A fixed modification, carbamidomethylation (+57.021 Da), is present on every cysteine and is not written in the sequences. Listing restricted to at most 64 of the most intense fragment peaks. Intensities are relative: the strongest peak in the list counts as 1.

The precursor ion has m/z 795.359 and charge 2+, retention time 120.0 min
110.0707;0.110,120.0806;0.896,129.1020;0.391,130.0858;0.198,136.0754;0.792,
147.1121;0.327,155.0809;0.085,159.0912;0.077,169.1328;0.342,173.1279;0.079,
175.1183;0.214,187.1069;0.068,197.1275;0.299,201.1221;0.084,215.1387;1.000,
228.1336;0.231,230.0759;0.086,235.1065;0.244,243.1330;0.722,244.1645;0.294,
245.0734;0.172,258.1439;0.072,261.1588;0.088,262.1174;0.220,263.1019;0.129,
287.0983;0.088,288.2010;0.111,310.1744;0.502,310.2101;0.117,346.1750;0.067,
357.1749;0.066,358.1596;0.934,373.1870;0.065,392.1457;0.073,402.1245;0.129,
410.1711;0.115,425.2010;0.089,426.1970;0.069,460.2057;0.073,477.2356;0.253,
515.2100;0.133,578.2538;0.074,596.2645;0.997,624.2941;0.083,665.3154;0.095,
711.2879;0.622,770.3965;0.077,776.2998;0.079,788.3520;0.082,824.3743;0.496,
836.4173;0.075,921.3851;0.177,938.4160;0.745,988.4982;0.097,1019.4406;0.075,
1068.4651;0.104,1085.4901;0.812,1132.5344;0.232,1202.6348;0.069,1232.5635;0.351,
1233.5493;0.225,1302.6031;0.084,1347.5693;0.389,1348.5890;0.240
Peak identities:
y1 147.1121
y2 310.1744
y3 425.2010
y5 596.2645
y6 711.2879
y7 824.3743
y8 938.4160
y9 1085.4901
y10 1232.5635
y11 1347.5693
b2 243.1330
b3 358.1596
y1-H2O 129.1020
y1-NH3 130.0858
y5-H2O 578.2538
y8-NH3 921.3851
y9-NH3 1068.4651
a2 215.1387
internal-NL 228.1336
internal-ND 230.0759
internal-DF-CO 235.1065
internal-ED 245.0734
internal-FN 262.1174
internal-DF 263.1019
internal-DGN 287.0983
internal-EDF 392.1457
internal-DGND 402.1245
internal-DFF 410.1711
imm(F) 120.0806
imm(Y) 136.0754
Best hit: LEDFFNLDGNDYK
Estimated confidence: 99%
PTMs: none
Molecular formula: C72H100N16O25
Calculated monoisotopic mass: 1588.7046 Da
Backbone bonds with an ion: 10 of 12
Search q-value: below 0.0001
From protein: Tyrosine-protein kinase (MEDL_67357, A0A8S3VDI7)
Protein positions: 505-517
Protein's organism: Mytilus edulis

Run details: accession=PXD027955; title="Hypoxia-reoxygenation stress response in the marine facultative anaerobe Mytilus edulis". The sample under study is from Mytilus edulis. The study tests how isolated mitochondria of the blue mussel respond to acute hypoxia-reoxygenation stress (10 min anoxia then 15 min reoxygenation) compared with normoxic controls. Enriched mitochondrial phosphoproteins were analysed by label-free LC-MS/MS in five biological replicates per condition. The sample: material: digestive gland mitochondria; extract: phosphoprotein enrichment; treatment: hypoxia-reoxygenation (10 min anoxia, 15 min reoxygenation). The sample was digested using trypsin. The spectra were recorded on Q Exactive.